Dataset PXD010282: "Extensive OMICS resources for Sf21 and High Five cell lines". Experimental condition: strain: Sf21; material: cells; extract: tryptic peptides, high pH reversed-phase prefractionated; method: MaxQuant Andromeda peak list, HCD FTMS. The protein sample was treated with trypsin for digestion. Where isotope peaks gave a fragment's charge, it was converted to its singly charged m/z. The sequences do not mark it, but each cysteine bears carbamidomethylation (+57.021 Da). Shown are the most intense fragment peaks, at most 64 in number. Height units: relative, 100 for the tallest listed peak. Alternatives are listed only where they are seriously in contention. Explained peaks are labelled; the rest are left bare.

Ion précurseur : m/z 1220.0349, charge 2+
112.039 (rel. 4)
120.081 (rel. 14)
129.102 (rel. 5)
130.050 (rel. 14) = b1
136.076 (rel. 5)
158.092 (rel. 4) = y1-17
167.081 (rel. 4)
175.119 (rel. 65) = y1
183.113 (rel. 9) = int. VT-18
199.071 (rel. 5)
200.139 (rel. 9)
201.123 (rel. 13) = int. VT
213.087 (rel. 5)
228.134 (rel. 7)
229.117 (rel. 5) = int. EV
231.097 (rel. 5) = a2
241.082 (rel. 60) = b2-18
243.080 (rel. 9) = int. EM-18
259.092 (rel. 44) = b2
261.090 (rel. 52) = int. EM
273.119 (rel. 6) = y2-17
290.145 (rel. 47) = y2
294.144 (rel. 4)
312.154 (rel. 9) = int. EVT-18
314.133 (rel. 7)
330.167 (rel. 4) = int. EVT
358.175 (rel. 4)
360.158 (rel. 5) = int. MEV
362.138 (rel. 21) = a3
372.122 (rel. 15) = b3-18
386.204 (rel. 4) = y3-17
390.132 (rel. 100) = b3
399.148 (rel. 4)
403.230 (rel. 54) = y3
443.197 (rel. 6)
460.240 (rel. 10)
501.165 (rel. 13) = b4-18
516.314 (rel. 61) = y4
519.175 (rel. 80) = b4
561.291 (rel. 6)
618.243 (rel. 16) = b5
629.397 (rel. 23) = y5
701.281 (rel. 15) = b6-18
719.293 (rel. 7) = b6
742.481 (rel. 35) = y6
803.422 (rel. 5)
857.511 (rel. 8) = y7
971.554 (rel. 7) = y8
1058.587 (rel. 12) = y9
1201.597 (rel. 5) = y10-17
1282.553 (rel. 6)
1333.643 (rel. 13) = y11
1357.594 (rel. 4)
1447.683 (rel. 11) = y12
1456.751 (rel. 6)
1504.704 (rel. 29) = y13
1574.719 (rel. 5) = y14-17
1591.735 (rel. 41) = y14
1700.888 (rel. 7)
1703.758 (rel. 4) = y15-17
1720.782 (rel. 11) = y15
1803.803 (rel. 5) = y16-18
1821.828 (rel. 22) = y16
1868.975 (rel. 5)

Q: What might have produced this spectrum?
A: [Acetyl]-SEMEVTESGNDCSNDLLLLDR
Certainty: 0.99

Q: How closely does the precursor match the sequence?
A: Theoretical m/z 1220.0361; mass error -1.0 ppm.

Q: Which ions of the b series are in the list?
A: b1, b2, b3, b4, b5 and b6.